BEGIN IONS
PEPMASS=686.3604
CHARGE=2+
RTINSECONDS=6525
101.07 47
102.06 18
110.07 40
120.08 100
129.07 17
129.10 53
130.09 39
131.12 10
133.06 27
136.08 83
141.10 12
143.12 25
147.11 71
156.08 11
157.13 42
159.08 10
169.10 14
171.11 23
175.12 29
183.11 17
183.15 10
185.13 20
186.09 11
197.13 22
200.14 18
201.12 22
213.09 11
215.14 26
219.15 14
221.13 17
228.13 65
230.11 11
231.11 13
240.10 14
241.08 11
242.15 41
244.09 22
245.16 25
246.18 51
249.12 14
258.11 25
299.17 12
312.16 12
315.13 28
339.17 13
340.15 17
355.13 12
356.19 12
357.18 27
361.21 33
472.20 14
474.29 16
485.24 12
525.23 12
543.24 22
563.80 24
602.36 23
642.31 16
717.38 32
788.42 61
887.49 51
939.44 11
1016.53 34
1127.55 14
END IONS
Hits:
#1 GGLQEVADQLDVK 0.99
Calculated monoisotopic mass: 1370.7042 Da; Share of listed intensity explained: 46%; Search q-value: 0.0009; Source protein: CCR4-NOT transcription complex subunit 7 (ccf-1, Q17345); Location: 222-234; Taxon: Caenorhabditis elegans; Order not shown by the fragments: G1-L3
Peak annotations:
* 101.07 = imm(Q)
* 102.06 = imm(E)
* 129.10 = y1-H2O
* 130.09 = y1-NH3
* 147.11 = y1
* 200.14 = a3
* 228.13 = b3
* 246.18 = y2
* 299.17 = internal GLQ
* 315.13 = internal ADQ
* 339.17 = b4-NH3
* 356.19 = b4
* 357.18 = internal QEV
* 361.21 = y3
* 472.20 = internal DQLD
* 474.29 = y4
* 485.24 = b5
* 563.80 = y10-H2O++
* 602.36 = y5
* 717.38 = y6
* 788.42 = y7
* 887.49 = y8
* 1016.53 = y9
* 1127.55 = y10-NH3

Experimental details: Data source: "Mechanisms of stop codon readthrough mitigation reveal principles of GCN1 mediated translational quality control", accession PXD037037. The study's record names Caenorhabditis elegans and Homo sapiens. The proteins had been digested by trypsin. The instrument in this experiment was Q Exactive HF; ions were fragmented by HCD.